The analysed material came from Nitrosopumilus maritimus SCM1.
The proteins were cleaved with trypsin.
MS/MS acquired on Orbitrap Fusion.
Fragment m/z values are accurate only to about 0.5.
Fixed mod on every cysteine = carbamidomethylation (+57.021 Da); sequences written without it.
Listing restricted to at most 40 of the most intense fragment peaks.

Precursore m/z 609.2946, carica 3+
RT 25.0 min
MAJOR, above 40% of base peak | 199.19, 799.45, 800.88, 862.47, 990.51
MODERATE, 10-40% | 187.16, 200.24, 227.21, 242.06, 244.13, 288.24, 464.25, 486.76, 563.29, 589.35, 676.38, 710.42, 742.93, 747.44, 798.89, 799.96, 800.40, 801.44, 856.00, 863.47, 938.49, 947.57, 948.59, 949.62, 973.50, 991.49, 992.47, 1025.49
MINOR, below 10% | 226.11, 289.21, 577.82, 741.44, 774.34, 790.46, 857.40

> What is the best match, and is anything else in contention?
LLDESDKSDIFVCER (prob. 99%)

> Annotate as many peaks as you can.
a2 at 199.19, b2 at 227.21, y3 at 464.25, y4 at 563.29, y5 at 710.42, y12++ at 742.93, y7 at 938.49, y8 at 1025.49

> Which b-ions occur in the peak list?
b2.

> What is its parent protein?
DNA-directed RNA polymerase subunit beta (Nmar_0347, A9A459), residues 1045 to 1059.

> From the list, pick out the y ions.
y3, y4, y5, y7, y8 and y12.